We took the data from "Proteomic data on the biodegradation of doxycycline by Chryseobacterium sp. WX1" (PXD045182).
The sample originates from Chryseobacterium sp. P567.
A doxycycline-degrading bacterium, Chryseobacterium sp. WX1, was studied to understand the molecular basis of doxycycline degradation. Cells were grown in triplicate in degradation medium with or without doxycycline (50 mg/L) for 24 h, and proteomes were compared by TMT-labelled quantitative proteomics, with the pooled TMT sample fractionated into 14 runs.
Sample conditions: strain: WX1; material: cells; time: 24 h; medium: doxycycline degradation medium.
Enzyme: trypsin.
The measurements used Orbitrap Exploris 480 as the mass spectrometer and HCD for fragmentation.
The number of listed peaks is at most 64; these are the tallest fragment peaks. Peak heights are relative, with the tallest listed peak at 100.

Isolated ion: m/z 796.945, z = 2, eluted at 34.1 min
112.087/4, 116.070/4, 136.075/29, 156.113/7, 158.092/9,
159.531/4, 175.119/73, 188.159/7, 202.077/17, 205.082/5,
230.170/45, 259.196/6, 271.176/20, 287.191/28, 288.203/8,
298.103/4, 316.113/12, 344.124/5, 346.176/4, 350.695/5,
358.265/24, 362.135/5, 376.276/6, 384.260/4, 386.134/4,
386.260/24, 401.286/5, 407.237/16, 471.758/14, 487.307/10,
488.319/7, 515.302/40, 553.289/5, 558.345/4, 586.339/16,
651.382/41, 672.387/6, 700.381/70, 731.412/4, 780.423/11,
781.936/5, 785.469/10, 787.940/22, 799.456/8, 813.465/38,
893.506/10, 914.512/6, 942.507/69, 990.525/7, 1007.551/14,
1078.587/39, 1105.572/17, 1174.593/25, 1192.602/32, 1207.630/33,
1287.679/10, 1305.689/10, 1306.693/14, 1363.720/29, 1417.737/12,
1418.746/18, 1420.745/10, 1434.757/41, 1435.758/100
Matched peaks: 112.087 -> imm. R-NH3, 136.075 -> imm. Y, 158.092 -> y1-NH3, 175.119 -> y1, 230.170 -> cleaved tag, 259.196 -> a1, 271.176 -> y2-NH3, 287.191 -> b1, 288.203 -> y2, 358.265 -> a2, 384.260 -> y3-NH3, 386.260 -> b2, 401.286 -> y3, 487.307 -> a3, 488.319 -> y4, 515.302 -> b3, 558.345 -> a4, 586.339 -> b4, 651.382 -> y5, 672.387 -> a5, 700.381 -> b5, 780.423 -> y6, 785.469 -> a6, 787.940 -> parent-H2O++, 813.465 -> b6, 893.506 -> y7, 914.512 -> a7, 942.507 -> b7, 990.525 -> y8-NH3, 1007.551 -> y8, 1078.587 -> y9, 1105.572 -> b8, 1174.593 -> b9-H2O, 1192.602 -> b9, 1207.630 -> y10, 1287.679 -> b10-H2O, 1305.689 -> b10, 1306.693 -> y11
Sequence: (tmt)-GVEANIEYSIIR
Posterior probability: 99%
Not ruled out: none close
Modifications: a TMT 6/10/11-plex tag on the N-terminus
Share of listed intensity explained: 70%
Bonds covered: 11 of 11
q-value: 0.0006
Neutral mass: 1591.875 Da